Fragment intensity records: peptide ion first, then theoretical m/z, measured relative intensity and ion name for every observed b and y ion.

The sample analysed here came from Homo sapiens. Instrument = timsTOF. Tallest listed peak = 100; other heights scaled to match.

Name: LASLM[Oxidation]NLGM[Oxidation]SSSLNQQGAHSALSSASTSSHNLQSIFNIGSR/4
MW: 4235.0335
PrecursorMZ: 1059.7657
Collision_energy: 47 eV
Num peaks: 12
532.28 74 b5
646.32 24 b6
693.37 36 y6
736.88 36 y13²⁺
759.41 74 b7
830.92 28 y15²⁺
893.48 19 y8
1021.54 23 y9
1050.50 100 b10
1089.05 58 y21²⁺
1236.61 40 y24²⁺
1288.61 43 b26²⁺

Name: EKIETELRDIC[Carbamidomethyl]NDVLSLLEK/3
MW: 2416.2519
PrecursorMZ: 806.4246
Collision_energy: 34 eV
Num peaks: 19
371.23 44 b3
500.27 52 b4
500.28 61 b8²⁺
589.36 64 y5
595.81 47 y10²⁺
601.32 17 b5
694.35 56 b11²⁺
702.44 39 y6
801.51 16 y7
844.46 50 y14²⁺
858.42 83 b14²⁺
908.98 56 y15²⁺
958.48 100 b16²⁺
1015.02 44 b17²⁺
1024.02 94 y17²⁺
1030.58 49 y9
1071.56 39 b18²⁺
1080.56 99 y18²⁺
1190.61 15 y10

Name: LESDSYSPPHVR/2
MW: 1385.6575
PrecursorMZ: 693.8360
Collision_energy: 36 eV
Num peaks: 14
243.13 77 b2
274.19 48 y2
445.19 84 b4
508.30 50 y4
605.35 66 y5
692.38 100 y6
695.29 73 b6
782.32 38 b7
855.45 64 y7
942.48 57 y8
1057.51 49 y9
1113.48 20 b10
1144.54 58 y10
1273.58 54 y11